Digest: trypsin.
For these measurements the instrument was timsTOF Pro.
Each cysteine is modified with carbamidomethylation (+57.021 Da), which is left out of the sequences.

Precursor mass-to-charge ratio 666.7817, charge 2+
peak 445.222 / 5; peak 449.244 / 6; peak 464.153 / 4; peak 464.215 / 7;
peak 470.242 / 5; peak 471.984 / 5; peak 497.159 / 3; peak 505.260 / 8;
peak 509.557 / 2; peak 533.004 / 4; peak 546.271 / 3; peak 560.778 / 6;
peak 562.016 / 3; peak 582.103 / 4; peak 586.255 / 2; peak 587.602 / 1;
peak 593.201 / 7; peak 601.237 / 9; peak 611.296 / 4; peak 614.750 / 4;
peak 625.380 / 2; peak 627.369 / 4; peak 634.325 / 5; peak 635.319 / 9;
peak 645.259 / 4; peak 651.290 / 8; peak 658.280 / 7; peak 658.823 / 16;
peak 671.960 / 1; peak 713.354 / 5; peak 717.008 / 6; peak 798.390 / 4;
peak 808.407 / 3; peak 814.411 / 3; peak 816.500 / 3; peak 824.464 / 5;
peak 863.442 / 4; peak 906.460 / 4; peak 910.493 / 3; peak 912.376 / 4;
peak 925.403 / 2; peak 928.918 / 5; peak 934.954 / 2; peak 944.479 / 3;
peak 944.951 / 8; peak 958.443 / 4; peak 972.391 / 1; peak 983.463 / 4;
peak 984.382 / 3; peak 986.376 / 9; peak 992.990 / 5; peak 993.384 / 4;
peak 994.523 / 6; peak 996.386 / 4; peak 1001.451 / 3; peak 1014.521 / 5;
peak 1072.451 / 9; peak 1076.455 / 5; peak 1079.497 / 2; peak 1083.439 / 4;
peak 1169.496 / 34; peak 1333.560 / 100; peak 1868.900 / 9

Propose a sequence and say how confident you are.
YPDCYGIDMAK
Confidence: very high, 99%

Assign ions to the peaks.
464.215: y4
634.325: y6
658.280: precursor-NH3²⁺
984.382: b8
1072.451: y9
1169.496: y10